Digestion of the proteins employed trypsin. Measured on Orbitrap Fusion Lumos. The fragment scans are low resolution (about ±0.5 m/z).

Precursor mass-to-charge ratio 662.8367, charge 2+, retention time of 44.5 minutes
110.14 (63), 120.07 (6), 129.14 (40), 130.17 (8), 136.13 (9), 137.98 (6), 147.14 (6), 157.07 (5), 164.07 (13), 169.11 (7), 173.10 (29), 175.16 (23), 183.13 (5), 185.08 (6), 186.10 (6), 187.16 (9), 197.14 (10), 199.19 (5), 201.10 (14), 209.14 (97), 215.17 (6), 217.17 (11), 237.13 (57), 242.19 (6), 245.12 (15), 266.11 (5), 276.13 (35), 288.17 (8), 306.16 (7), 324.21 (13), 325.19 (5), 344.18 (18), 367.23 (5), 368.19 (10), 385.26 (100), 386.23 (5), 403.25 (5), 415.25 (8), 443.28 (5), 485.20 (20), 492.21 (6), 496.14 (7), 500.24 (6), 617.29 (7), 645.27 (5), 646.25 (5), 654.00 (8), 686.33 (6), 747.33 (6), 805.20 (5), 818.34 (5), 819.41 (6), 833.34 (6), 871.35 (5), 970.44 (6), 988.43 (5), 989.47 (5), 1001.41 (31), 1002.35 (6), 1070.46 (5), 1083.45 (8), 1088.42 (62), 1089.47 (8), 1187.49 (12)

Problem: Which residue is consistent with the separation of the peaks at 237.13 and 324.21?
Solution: Gap of 87.08 observed, consistent with residue mass 87.03 for serine (S).

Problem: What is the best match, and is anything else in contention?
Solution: HVSPAFGEDPLR (99%)

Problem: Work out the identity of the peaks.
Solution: 120.07 = F immonium; 157.07 = y1-H2O+; 175.16 = y1+; 209.14 = a2+; 237.13 = b2+; 288.17 = y2+; 306.16 = b3-H2O+; 324.21 = b3+; 367.23 = y3-H2O+; 368.19 = y3-NH3+; 385.26 = y3+; 386.23 = y3+ 13C; 403.25 = b4-H2O+; 492.21 = b5+; 500.24 = y4+; 654.00 = precursor-H2O++; 686.33 = y6+; 833.34 = y7+; 1001.41 = y9+; 1002.35 = y9+ 13C; 1070.46 = y10-H2O+; 1088.42 = y10+; 1089.47 = y10+ 13C; 1187.49 = y11+

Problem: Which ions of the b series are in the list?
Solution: b2, b3 and b5.